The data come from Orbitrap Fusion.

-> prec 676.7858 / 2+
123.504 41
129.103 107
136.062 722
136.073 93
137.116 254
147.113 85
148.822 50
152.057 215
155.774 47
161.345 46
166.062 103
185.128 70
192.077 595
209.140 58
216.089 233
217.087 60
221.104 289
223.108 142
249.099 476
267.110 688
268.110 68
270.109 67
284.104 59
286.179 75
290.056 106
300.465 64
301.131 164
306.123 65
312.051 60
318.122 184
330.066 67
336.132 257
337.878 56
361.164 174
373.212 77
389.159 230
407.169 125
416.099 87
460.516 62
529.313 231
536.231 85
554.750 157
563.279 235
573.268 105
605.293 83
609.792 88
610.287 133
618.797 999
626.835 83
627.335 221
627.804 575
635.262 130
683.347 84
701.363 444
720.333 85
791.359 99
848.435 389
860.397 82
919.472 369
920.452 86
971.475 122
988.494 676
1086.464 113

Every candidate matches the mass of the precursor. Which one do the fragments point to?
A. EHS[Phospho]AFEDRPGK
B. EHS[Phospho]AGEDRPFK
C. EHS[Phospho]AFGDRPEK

C - EHS[Phospho]AFGDRPEK. Matched b and y ion counts: 6 for A, 5 for B and 8 for C.

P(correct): 99%
Matched peaks: {"147.113": "y_1", "373.212": "y_3", "529.313": "y_4", "701.363": "y_6", "848.435": "y_7", "919.472": "y_8", "1086.464": "y_9", "267.110": "b_2", "129.103": "y_1-H2O", "683.347": "y_6-H2O", "988.494": "y_9-H3PO4", "563.279": "y_10-H3PO4(2+)", "249.099": "b_2-H2O", "336.132": "b_3-H3PO4", "416.099": "b_3-H2O", "407.169": "b_4-H3PO4", "554.750": "b_10-H3PO4(2+)", "627.804": "p-H3PO4(2+)", "268.110": "b_2 13C"}